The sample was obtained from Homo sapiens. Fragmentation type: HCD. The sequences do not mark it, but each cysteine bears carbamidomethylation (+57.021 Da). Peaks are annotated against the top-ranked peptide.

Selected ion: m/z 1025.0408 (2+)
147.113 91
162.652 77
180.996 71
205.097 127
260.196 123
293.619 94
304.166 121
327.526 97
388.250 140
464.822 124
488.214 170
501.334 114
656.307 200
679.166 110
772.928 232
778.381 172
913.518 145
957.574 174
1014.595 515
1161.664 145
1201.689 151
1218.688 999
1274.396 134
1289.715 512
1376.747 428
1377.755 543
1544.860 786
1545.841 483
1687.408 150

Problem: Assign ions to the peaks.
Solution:
147.113,y1 +K
260.196,y2 +L
388.250,y3 +Q
501.334,y4 +L
957.574,y9
1014.595,y10 +G
1161.664,y11 +F
1218.688,y12 +G
1289.715,y13 +A
1376.747,y14 +S
1544.860,y16 +PA
772.928,y16(2+)
205.097,b2 +FG
304.166,b3 +V
488.214,b5-17
656.307,b7-17
1377.755,y14 iso1

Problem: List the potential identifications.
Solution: FGVSNPASAGFGTGGQLLQLK (very strong)

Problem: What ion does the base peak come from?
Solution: m/z 1218.688 corresponds to y12, i.e. the last 12 residues (GFGTGGQLLQLK), charge 1+.

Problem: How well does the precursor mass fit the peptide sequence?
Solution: The computed m/z is 1025.0418; the error is therefore -1.0 ppm.

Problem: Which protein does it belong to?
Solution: Nucleoporin p58/p45 (NUP58, Q9BVL2), residues 568 to 588.

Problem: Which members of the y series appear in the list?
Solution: y1, y2, y3, y4, y9, y10, y11, y12, y13, y14 and y16.